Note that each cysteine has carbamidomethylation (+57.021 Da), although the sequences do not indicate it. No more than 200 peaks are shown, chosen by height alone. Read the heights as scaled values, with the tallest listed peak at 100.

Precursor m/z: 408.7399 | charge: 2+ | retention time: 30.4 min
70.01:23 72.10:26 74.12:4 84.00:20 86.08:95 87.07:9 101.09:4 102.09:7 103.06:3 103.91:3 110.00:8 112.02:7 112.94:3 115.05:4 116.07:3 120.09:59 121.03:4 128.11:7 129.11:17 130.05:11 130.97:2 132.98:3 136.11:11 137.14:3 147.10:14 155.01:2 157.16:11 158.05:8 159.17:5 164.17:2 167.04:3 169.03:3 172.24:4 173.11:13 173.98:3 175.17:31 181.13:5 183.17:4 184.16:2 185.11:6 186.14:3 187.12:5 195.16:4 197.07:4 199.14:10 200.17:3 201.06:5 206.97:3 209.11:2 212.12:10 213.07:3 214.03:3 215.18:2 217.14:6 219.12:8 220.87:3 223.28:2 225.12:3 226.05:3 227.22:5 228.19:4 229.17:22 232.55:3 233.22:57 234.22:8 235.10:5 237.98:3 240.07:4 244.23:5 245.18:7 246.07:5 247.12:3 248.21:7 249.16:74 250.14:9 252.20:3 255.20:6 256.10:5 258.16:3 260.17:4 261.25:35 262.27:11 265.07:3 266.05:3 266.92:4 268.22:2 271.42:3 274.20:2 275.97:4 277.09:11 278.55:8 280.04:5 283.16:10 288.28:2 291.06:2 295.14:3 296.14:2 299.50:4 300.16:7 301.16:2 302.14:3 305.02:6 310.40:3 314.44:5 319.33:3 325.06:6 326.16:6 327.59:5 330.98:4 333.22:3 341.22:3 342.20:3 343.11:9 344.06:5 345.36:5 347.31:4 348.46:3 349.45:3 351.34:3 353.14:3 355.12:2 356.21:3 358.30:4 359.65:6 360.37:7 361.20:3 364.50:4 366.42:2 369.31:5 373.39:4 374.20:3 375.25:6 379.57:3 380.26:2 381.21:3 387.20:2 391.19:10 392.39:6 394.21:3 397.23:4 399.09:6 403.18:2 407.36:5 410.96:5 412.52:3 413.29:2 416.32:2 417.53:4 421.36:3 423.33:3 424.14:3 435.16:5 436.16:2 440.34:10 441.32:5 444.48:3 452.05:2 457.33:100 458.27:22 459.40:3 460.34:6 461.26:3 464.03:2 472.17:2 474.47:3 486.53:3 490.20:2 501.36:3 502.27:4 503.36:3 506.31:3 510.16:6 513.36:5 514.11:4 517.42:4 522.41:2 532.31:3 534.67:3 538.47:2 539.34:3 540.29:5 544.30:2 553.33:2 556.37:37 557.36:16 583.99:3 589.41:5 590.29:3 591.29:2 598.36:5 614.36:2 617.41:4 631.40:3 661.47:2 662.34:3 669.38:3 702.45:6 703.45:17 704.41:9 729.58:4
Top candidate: LFVPNAR
Certainty: very strong, 99%
Mods: none; Share of listed intensity explained: 32%; Cleavages seen: 4 of 6; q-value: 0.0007; Species: Toxoplasma gondii; Precursor neutral mass: 815.465 Da; Order not fixed by the main ion series: P4-A6
Fragment ions:
y4: 457.33
immonium F: 120.09
a2: 233.22
y5: 556.37
b2: 261.25
y1: 175.17
immonium V: 72.10
immonium P: 70.01
y4 isotope: 458.27
y2-17 or y4^2+: 229.17
y6: 703.45
y5 isotope: 557.36
y1-18: 157.16
y6 isotope: 704.41

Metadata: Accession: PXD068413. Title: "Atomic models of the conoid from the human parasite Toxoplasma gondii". Sample species: Toxoplasma gondii. Proteins were digested with trypsin. Analysis was carried out on Orbitrap Eclipse. Expect fragment mass errors of up to 0.5 m/z.